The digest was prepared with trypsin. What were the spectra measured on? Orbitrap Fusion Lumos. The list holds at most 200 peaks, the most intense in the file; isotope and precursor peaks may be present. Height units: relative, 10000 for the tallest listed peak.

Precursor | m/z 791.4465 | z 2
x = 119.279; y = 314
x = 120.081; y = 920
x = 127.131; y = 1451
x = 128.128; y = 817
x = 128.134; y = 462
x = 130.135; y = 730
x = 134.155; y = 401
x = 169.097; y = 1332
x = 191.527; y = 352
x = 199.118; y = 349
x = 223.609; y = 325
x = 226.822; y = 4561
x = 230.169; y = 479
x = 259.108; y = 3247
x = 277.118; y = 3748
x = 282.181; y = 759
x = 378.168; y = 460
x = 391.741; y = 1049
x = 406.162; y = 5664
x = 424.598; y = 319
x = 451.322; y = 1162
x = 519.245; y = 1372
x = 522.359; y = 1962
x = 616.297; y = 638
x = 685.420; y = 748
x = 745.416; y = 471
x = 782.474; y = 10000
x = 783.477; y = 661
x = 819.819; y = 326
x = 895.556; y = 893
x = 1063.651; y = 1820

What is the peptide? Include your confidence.
(+42.01)-SFELPALPYAK(+304.21) [firm]

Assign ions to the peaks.
451.32 y1; 522.36 y2; 685.42 y3; 782.47 y4; 895.56 y5; 1063.65 y7; 277.12 b2; 406.16 b3; 519.25 b4; 616.30 b5; 259.11 b2-H2O; 378.17 a3; 169.10 PA internal; 282.18 LPA internal; 120.08 imm F; 127.13 reporter; 128.13 reporter; 128.13 reporter; 130.14 reporter; 134.16 reporter; 783.48 y4 isotope

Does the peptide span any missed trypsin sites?
Missed sites: 0.

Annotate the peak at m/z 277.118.
m/z 277.118 is identified as b2, representing the first 2 residues (SF), charge 1+.

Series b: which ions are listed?
b2, b3, b4 and b5.

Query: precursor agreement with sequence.
The mass error is +0.6 ppm, as the calculated m/z is 791.4460.